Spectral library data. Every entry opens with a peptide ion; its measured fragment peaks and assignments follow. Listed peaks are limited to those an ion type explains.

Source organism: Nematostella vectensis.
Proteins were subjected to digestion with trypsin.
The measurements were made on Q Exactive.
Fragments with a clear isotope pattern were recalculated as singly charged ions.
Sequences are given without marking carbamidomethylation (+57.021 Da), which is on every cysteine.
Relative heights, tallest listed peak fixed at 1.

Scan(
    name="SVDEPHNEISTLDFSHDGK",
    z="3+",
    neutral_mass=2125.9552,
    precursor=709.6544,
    masses=np.array([159.113,187.108,204.134,302.134,319.161,456.224,543.254,690.320,805.342,848.889,908.375,918.430,1019.474,1021.463,1106.514,1330.642,1940.841]),
    heights=np.array([1.000,0.343,0.065,0.085,0.061,0.110,0.157,0.275,0.396,0.160,0.172,0.087,0.073,0.082,0.155,0.123,0.338]),
    label=["a2","b2","y2","b3","y3","y4","y5","y6","y7","y15^2","b8","y8","y9","b9","y10","y12-18","y17"]
)
Confidence: strong

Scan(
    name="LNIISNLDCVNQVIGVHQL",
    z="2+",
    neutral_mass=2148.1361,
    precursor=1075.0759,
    masses=np.array([200.139,211.107,228.134,242.151,243.134,260.161,266.125,294.156,313.223,315.166,341.218,397.219,422.214,426.309,428.251,454.303,496.294,536.289,541.336,553.310,637.368,638.349,655.379,666.395,751.436,765.465,768.463,876.483,893.529,990.536,1007.561,1106.640,1256.629,1266.662,1363.687,1381.689,1384.686,1466.727,1494.770,1591.785,1608.811,1678.831,1695.845,1808.939]),
    heights=np.array([0.080,0.078,1.000,0.051,0.041,0.041,0.100,0.096,0.053,0.076,0.782,0.423,0.117,0.047,0.095,0.084,0.045,0.051,0.041,0.667,0.033,0.118,0.092,0.349,0.088,0.169,0.096,0.078,0.041,0.035,0.316,0.065,0.033,0.237,0.073,0.550,0.034,0.036,0.152,0.041,0.230,0.063,0.642,0.126]),
    label=["a2","b2-17","b2","y2-18","y2-17","y2","internal-HQ","internal-GVH","a3","internal-ISN","b3","y3","internal-GVHQ","a4","internal-NIIS","b4","y4","y5-17","b5","y5","b6-18","b6-17","b6","y6","b7-17","y7","b7","y8-17","y8","y9-17","y9","y10","b11","y11","y12-18","y12","b12","b13-17","y13","y14-17","y14","y15-17","y15","y16"]
)
Confidence: very strong